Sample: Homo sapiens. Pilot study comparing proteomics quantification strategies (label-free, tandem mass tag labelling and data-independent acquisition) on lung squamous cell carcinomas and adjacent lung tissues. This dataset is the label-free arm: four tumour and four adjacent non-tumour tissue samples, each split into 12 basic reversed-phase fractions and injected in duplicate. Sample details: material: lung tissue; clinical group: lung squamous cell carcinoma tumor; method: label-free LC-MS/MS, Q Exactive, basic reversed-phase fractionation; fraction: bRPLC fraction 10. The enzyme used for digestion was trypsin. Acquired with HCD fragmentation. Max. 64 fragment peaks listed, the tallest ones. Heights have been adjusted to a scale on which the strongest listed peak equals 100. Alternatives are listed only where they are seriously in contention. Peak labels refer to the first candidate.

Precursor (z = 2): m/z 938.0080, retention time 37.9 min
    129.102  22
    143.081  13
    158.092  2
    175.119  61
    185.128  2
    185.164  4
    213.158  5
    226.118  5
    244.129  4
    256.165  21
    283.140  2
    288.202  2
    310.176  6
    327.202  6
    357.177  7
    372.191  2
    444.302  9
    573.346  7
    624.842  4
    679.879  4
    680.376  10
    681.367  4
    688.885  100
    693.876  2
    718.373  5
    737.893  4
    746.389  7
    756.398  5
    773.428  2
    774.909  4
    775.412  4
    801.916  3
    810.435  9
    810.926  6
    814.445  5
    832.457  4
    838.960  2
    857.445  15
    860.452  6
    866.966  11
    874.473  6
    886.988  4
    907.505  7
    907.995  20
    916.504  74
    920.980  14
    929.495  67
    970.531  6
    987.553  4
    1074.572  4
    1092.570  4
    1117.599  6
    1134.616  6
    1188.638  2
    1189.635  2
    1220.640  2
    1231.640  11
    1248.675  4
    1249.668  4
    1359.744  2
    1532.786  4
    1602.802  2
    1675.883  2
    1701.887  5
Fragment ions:
175.119 → y1
444.302 → y3
573.346 → y4
773.428 → y6
874.473 → y7
987.553 → y8
1134.616 → y9
1248.675 → y10
624.842 → y10²⁺
688.885 → y11²⁺
746.389 → y12²⁺
774.909 → y13²⁺
810.435 → y14²⁺
866.966 → y15²⁺
143.081 → b1
256.165 → b2
327.202 → b3
158.092 → y1-NH3
756.398 → y6-NH3
857.445 → y7-NH3
970.531 → y8-NH3
1117.599 → y9-NH3
1231.640 → y10-NH3
1359.744 → y11-NH3
679.879 → y11-H2O²⁺
680.376 → y11-NH3²⁺
737.893 → y12-NH3²⁺
1602.802 → y14-NH3
801.916 → y14-NH3²⁺
929.495 → precursor-NH3²⁺
185.128 → int LA
244.129 → int DK
357.177 → int LAGD
775.412 → y13²⁺ iso1
1249.668 → y10 iso1
Shortlist:
* [Carbamyl]-VLAGDKNFITAEELRR [confident]
Modifications: carbamylation on the N-terminus; Monoisotopic mass: 1874.0010 Da; Explained intensity: 66%; Bond coverage: 13 of 15; Measured neutral mass: 1874.001 Da